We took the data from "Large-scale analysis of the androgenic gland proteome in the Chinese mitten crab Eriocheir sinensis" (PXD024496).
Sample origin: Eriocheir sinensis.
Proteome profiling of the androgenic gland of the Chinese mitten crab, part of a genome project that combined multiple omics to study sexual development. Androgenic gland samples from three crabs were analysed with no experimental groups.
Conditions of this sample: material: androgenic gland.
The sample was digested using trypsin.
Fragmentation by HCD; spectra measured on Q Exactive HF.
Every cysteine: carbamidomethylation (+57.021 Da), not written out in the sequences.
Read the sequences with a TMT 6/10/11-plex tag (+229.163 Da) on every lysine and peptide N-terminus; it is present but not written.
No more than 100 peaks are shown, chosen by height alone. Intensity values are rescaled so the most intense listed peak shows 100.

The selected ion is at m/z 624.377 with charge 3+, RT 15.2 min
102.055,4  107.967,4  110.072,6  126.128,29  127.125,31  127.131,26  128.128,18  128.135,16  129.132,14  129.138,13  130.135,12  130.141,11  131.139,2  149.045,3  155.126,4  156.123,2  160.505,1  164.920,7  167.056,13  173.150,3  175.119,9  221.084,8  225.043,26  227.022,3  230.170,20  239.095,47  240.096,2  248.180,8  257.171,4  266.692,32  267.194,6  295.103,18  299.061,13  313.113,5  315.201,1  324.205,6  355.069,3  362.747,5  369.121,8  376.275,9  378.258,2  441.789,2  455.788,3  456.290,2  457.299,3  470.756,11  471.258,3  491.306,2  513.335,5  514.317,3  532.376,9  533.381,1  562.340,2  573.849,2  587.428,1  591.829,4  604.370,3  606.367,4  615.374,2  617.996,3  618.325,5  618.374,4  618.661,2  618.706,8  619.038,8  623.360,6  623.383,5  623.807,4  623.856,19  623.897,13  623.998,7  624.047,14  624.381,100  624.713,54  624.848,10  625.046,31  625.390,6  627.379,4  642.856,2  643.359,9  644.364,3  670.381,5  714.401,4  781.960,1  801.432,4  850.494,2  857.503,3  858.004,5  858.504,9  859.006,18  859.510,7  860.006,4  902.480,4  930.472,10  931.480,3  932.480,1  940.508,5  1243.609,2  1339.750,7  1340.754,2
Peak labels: 110.07 [imm H], 126.13 [reporter], 127.13 [reporter], 127.13 [reporter], 128.13 [reporter], 128.14 [reporter], 129.13 [reporter], 129.14 [reporter], 130.14 [reporter], 130.14 [reporter], 131.14 [reporter], 175.12 [y1], 230.17 [tag ion], 266.69 [y2^2], 267.19 [y2^2 13C], 324.21 [y3^2], 362.75 [b2^2], 455.79 [b3^2], 456.29 [b3^2 13C], 491.31 [b4^2], 532.38 [y2], 533.38 [y2 13C], 562.34 [b6^2], 587.43 [b1], 618.37 [p-H2O^3], 618.71 [p-NH3^3], 619.04 [p-NH3^3 13C], 624.38 [p^3], 624.71 [p^3 13C], 625.05 [p^3 13C2], 642.86 [y9^2], 670.38 [b8^2], 1339.75 [b8], 1340.75 [b8 13C]
Top candidate: KHWAAATN(+0.98)KR
Match probability: 0.99
Modified residues: deamidation on N8 | Chemical formula: C76[13C]12H142N21[15N]3O20 | Monoisotopic mass: 1870.1146 Da | Explained intensity: 54% | Bond coverage: 8 of 9 | Protein match: Cryptocyanin (A0A0A6ZD98) | Residues: 93-102